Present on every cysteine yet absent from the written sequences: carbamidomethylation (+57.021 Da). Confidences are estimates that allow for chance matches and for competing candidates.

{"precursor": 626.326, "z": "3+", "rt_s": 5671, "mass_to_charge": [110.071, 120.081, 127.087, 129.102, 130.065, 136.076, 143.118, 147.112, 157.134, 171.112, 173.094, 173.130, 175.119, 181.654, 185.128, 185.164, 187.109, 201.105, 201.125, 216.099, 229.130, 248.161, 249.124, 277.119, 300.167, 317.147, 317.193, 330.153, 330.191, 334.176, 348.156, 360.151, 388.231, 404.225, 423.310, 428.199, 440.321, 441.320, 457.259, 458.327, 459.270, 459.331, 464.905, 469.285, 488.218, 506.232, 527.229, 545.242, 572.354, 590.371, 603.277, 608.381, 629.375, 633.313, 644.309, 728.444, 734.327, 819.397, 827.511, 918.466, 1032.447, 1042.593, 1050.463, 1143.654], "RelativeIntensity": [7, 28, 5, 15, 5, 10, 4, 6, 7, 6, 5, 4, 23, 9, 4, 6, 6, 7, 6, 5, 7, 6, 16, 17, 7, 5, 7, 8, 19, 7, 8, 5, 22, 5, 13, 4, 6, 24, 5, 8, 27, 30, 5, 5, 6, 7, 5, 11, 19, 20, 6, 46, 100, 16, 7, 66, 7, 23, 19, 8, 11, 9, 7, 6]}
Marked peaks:
120.081,imm(F)
143.118,int GL-CO
157.134,int LA-CO
171.112,int GL
175.119,y1
185.128,int LA
216.099,int SQ
229.130,y2-NH3
249.124,a2
277.119,b2
300.167,y3-NH3
317.147,int TSQ
317.193,y3
348.156,b3
388.231,y4
459.270,y5
488.218,b5-H2O
506.232,b5
545.242,int PMTSQ
572.354,y6
603.277,b6
629.375,y7
644.309,int PMTSQV
728.444,y8
734.327,b7
827.511,y9
1032.447,b10-H2O
1042.593,y11
1050.463,b10
1143.654,y12
Proposed peptides: {"FEAGTPMTSQVVGLAAAAR": "high"}
Modified residues: none | Calculated mass: 1875.9513 Da | Share of listed intensity explained: 57% | Backbone bonds with an ion: 14 of 18 | Protein: Probable cysteine desulfurase (csd, P9WQ69) | Organism: Mycobacterium tuberculosis | Measured neutral mass: 1875.956 Da | Residues whose order the peaks leave open: F1-E2, G4-T5, S9-Q10
Another precursor seems to contribute: YGIVWGAMGAAR (2+), giving b3 334.176, y7 633.313, y8 819.397, y9 918.466

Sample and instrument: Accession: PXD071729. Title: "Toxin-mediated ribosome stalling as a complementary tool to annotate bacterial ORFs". Sample species: Mycobacterium tuberculosis H37Rv. Protein cleavage by trypsin. Data acquired on Orbitrap Eclipse.